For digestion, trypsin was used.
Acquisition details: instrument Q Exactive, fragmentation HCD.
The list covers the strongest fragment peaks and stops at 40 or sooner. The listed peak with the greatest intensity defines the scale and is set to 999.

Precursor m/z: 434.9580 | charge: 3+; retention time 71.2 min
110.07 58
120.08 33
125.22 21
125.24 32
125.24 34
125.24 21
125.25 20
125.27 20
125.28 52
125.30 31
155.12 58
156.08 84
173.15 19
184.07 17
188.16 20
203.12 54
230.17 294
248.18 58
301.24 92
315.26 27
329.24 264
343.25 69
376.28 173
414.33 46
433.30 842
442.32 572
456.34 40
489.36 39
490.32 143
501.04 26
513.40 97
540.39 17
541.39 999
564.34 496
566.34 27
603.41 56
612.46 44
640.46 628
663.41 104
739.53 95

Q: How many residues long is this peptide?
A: 8 residues in total.

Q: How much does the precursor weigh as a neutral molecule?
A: Using (m/z − 1.00728) × 3, the mass is 1301.852 Da.

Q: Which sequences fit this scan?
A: [TMT6plex]-VLVVVMGK[TMT6plex]
How sure: 99%
Alternatives: none

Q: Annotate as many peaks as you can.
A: {"376.28": "y1", "433.30": "y2", "564.34": "y3", "663.41": "y4", "329.24": "b1", "442.32": "b2", "541.39": "b3", "640.46": "b4", "739.53": "b5", "301.24": "a1", "414.33": "a2", "513.40": "a3", "612.46": "a4", "230.17": "tag ion"}

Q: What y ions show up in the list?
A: y1, y2, y3 and y4.